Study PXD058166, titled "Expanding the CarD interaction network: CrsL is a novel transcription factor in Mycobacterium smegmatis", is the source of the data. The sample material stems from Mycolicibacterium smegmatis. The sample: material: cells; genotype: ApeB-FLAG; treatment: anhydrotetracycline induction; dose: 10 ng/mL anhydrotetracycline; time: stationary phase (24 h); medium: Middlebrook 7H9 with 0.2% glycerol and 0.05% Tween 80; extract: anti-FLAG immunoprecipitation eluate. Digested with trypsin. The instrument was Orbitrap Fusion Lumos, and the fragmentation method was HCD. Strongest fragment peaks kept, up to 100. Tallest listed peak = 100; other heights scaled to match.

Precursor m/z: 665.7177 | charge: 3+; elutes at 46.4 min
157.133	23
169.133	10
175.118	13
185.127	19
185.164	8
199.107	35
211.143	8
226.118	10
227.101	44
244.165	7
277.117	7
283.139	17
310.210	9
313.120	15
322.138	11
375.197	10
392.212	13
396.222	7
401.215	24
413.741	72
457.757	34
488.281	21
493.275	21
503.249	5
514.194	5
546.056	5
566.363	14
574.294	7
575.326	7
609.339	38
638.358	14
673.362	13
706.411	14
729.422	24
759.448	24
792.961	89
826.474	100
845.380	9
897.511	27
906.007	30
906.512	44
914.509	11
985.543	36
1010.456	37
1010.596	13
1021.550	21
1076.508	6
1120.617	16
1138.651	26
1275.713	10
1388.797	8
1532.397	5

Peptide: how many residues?
Residue count: 20.

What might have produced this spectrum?
LAPEPVLHGALAPGAIIAER (0.99)

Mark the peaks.
175.12 y1+, 375.20 y3+, 488.28 y4+, 729.42 y7+, 826.47 y8+, 413.74 y8++, 897.51 y9+, 1010.60 y10+, 1138.65 y12+, 1275.71 y13+, 638.36 y13++, 1388.80 y14+, 792.96 y16++, 906.01 y18++, 185.13 b2+, 914.51 b9+, 457.76 b9++, 985.54 b10+, 493.28 b10++, 157.13 a2+, 199.11 PE-CO internal, 226.12 APG internal, 227.10 PE internal, 310.21 PVL internal, 575.33 PVLHGA internal, 673.36 PEPVLH internal, 906.51 y18++ isotope

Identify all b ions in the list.
b2, b9 and b10.

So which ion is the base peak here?
At m/z 826.474 the ion is y8+, which denotes the last 8 residues (PGAIIAER), charge 1+.